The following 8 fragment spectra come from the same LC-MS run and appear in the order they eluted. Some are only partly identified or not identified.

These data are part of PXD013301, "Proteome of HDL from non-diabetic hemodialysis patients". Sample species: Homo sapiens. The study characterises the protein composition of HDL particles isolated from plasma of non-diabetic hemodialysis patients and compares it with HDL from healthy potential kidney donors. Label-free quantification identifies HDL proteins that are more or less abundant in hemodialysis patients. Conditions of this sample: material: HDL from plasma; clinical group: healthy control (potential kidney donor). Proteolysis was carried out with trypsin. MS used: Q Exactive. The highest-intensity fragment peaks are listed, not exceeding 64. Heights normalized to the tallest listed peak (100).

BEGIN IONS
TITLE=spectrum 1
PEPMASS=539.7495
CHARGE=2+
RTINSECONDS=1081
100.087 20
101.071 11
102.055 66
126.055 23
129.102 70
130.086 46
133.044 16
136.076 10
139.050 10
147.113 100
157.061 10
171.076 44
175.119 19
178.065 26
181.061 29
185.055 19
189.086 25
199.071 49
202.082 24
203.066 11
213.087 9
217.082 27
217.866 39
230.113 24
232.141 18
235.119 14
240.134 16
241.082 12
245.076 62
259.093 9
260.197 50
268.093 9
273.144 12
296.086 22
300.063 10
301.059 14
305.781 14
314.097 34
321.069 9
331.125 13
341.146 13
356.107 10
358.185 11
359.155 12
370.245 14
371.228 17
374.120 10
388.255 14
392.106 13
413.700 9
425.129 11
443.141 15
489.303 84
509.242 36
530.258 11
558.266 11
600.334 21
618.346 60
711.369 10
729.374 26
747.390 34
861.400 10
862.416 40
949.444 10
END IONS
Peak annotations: y1 147.113 | y2 260.197 | y3 388.255 | y4 489.303 | y5 618.346 | y6 747.390 | y7 862.416 | y8 949.444 | b2 217.082 | y1-H2O 129.102 | y1-NH3 130.086 | y3-H2O 370.245 | y3-NH3 371.228 | y5-H2O 600.334 | y6-H2O 729.374 | b2-H2O 199.071 | b3-H2O 314.097 | b4-H2O 443.141 | a1 102.055 | a2 189.086 | int SD-H2O 185.055 | int SD 203.066 | int TQ 230.113 | int EE-H2O 241.082 | int DE 245.076 | int EE 259.093 | int ETQ-H2O 341.146 | int DEE-H2O 356.107 | int ETQ 359.155 | int DEE 374.120 | imm Q 101.071
Sequence: ESDEETQIK (prob. 99%)

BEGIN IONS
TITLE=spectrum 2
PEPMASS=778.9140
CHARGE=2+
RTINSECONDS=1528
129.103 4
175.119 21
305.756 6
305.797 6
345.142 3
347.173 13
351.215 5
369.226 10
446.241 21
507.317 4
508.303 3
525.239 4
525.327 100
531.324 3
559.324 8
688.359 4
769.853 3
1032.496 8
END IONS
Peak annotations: y1 175.119 | y4 525.327 | b3 347.173 | b4 446.241 | b5 559.324 | b9 1032.496 | y4-H2O 507.317 | y4-NH3 508.303 | int TQD 345.142 | int PPR 351.215
Sequence: AFQVIETQDPPRR (prob. 99%)

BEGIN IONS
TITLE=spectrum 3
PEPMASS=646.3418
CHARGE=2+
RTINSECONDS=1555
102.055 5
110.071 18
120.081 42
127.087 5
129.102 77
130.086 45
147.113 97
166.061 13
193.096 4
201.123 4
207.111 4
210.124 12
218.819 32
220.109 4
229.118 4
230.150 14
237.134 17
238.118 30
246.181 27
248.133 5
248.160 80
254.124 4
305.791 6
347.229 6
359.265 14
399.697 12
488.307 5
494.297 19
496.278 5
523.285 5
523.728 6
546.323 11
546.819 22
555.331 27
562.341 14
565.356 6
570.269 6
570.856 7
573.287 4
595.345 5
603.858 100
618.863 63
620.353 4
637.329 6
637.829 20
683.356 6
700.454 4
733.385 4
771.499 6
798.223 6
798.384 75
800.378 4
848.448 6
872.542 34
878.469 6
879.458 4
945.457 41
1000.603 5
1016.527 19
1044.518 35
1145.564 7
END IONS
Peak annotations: y1 147.113 | y2 248.160 | y3 347.229 | y4 494.297 | b5 570.269 | b6 683.356 | b7 798.384 | b7 2+ 399.697 | b8 945.457 | b9 1044.518 | b10 1145.564 | b10 2+ 573.287 | y1-H2O 129.102 | y1-NH3 130.086 | y2-H2O 230.150 | b2-NH3 254.124 | a9 1016.527 | p-H2O 2+ 637.329 | p-NH3 2+ 637.829 | int VT 201.123 | int LD 229.118 | imm F 120.081
Sequence: NRNNALDFVTK (prob. 99%)

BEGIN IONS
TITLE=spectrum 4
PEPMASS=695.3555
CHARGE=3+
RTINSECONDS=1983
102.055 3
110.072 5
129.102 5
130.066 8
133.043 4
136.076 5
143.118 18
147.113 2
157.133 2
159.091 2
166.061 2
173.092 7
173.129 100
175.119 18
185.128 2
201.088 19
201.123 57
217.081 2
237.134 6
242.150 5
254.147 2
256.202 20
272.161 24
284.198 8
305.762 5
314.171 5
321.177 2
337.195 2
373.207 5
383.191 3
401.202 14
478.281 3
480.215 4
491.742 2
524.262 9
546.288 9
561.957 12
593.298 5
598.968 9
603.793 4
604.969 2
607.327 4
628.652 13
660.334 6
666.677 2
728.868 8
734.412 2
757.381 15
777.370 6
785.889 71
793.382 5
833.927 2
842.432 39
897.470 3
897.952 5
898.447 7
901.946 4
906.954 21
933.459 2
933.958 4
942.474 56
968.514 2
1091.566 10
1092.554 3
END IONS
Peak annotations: y1 175.119 | y3 478.281 | y4 607.327 | y8 1091.566 | y8 2+ 546.288 | y9 2+ 603.793 | y10 2+ 660.334 | y11 2+ 728.868 | y12 2+ 757.381 | y13 2+ 785.889 | y14 2+ 842.432 | y15 2+ 906.954 | y15 3+ 604.969 | y16 2+ 942.474 | y16 3+ 628.652 | b2 201.123 | b3 272.161 | b4 401.202 | b8 2+ 383.191 | y13-NH3 2+ 777.370 | y14-NH3 2+ 833.927 | y15-H2O 2+ 897.952 | y15-NH3 2+ 898.447 | y16-H2O 2+ 933.459 | y16-NH3 2+ 933.958 | b3-H2O 254.147 | a2 173.129 | a4 373.207 | int LA-CO 157.133 | int AE-CO 173.092 | int LA 185.128 | int AE 201.088 | int LAE 314.171 | imm E 102.055 | imm H 110.072
Sequence: SLAELGGHLDQQVEEFRR (prob. 99%)

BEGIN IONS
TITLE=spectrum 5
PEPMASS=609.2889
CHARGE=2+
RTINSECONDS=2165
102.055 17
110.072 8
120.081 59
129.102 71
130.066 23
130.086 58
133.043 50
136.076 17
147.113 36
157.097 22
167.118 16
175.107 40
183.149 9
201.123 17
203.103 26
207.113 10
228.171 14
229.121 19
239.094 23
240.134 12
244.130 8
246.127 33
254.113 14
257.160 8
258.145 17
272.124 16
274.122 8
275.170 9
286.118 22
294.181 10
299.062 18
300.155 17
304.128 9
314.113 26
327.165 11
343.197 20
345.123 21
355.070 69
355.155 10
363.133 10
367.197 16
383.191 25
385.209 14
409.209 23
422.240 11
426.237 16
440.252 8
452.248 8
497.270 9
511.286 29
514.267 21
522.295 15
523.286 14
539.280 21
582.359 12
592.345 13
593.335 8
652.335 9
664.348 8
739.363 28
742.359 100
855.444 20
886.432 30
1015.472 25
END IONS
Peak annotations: y1 147.113 | y3 367.197 | y4 514.267 | y6 742.359 | y7 855.444 | y8 1015.472 | b2 203.103 | b3 363.133 | y1-H2O 129.102 | y1-NH3 130.086 | b3-H2O 345.123 | a2 175.107 | imm F 120.081 | imm C(cam) 133.043 | imm Y 136.076
Sequence: TTC(+57.02)LPMFGYK (prob. 99%)

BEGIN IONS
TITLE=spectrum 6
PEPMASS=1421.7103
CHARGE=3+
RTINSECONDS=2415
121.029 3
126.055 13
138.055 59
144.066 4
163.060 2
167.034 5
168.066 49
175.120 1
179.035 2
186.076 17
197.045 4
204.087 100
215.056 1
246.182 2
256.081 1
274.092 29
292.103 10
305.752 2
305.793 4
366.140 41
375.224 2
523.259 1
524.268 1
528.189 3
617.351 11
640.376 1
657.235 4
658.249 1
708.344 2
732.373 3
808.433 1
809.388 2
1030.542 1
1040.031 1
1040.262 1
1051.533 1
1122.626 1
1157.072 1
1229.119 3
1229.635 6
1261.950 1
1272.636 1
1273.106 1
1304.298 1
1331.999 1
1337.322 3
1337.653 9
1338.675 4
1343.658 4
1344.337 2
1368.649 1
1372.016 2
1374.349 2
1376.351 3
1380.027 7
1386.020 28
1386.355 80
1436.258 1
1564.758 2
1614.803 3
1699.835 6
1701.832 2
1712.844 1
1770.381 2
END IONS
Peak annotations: no assignments
Sequence: unknown

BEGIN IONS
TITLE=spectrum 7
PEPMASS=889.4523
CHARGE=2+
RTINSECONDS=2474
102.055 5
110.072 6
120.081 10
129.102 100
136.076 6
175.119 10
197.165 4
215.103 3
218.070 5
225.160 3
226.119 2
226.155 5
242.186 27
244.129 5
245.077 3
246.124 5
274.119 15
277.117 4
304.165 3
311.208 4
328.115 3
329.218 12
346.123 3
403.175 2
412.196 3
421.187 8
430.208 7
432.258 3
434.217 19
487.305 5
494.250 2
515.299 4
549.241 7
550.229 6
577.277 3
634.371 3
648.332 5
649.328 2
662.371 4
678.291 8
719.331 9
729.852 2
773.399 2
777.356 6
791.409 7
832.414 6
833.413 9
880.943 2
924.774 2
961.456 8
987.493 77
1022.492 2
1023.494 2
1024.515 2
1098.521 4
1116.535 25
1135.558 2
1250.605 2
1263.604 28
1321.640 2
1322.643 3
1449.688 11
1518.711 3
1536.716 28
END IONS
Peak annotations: y1 175.119 | y3 434.217 | y4 549.241 | y5 678.291 | y6 777.356 | y8 987.493 | y8 2+ 494.250 | y9 1116.535 | y10 1263.604 | y11 1449.688 | y12 1536.716 | b2 242.186 | b3 329.218 | b4 515.299 | b5 662.371 | b6 791.409 | y9-H2O 1098.521 | y12-H2O 1518.711 | b2-NH3 225.160 | b3-H2O 311.208 | b6-H2O 773.399 | b12-NH3 2+ 729.852 | a4 487.305 | a5 634.371 | p-NH3 2+ 880.943 | int ED 245.077 | int SW-CO 246.124 | int SW 274.119 | int FE 277.117 | int SWF-H2O 403.175 | int SWF 421.187 | int SWFE 550.229 | imm E 102.055 | imm F 120.081
Sequence: LKSWFEPLVEDMQR (prob. 99%)

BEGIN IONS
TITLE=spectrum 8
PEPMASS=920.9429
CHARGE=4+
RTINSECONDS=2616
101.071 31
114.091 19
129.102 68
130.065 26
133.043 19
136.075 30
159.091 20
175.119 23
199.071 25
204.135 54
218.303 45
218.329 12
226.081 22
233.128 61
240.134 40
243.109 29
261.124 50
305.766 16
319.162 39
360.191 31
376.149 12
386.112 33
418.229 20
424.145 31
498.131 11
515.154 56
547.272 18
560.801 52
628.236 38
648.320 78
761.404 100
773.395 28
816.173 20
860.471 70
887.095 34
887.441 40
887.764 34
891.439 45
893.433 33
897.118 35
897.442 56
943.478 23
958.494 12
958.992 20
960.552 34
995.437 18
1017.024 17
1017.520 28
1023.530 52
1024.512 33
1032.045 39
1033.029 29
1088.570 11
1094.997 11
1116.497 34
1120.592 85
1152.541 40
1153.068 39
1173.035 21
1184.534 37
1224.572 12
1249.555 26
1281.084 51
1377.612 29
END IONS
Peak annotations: y2 204.135 | y3 319.162 | y4 418.229 | y5 547.272 | y6 648.320 | y7 761.404 | y8 860.471 | y9 1023.530 | y10 1120.592 | y10 2+ 560.801 | y21 2+ 1152.541 | b11 1249.555 | b12 1377.612 | b20 2+ 1116.497 | b21 2+ 1173.035 | b23 2+ 1281.084 | y1-H2O 129.102 | b3-H2O 240.134 | int PYV 360.191 | int DPY 376.149 | imm Q 101.071 | imm C(cam) 133.043 | imm Y 136.075 | imm W 159.091
Sequence: GTVC(+57.02)FYGHLDVQPADRGDGWLTDPYVLTEVDGK (prob. 90%)